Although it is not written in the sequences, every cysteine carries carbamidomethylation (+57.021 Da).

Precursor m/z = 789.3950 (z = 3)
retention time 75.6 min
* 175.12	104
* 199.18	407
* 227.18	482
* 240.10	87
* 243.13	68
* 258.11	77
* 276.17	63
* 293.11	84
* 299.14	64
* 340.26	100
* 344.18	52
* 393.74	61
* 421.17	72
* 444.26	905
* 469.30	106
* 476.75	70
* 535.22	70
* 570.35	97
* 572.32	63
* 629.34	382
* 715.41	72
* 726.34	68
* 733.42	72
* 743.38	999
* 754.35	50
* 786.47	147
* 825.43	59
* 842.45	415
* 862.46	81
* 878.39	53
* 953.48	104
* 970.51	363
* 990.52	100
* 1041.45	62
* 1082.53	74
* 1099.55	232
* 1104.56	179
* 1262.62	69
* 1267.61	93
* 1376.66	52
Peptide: IIIETYEQNYEQVNGQPATR (0.99)
Mods: none | Chemical formula: C103H160N28O36 | Theoretical neutral mass: 2365.1550 Da | Precursor mass error: +3.4 ppm | Matched intensity: 93% | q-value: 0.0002 | Protein: Basement membrane-specific heparan sulfate proteoglycan core protein (WBGene00099475, A0A8R1YA67) | Protein positions: 1482-1501 | Species: Pristionchus pacificus | Precursor neutral mass: 2365.163 Da
Ion assignments:
y1 175.12
y2 276.17
y4 444.26
y5 572.32
y6 629.34
y7 743.38
y8 842.45
y9 970.51
y10 1099.55
y11 1262.62
y12 1376.66
b2 227.18
b3 340.26
b4 469.30
b5 570.35
b6 733.42
b7 862.46
b8 990.52
b9 1104.56
b10 1267.61
y8-NH3 825.43
y9-NH3 953.48
y9-H2O 2+ 476.75
y10-NH3 1082.53
b6-H2O 715.41
a2 199.18
internal-EQ-H2O 240.10
internal-IE 243.13
internal-EQ 258.11
internal-YE 293.11
internal-IET 344.18
internal-YEQ 421.17
internal-YEQN 535.22

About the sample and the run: The study's record names Caenorhabditis briggsae and Pristionchus pacificus. Recorded for this sample: material: whole animals (gravid adults); genotype: wild type; treatment: IgG control (rabbit IgG); time: adult; extract: immunoprecipitation. The peptides come from proteins digested with trypsin. Instrument used: Q Exactive Plus. Fragmentation used: HCD.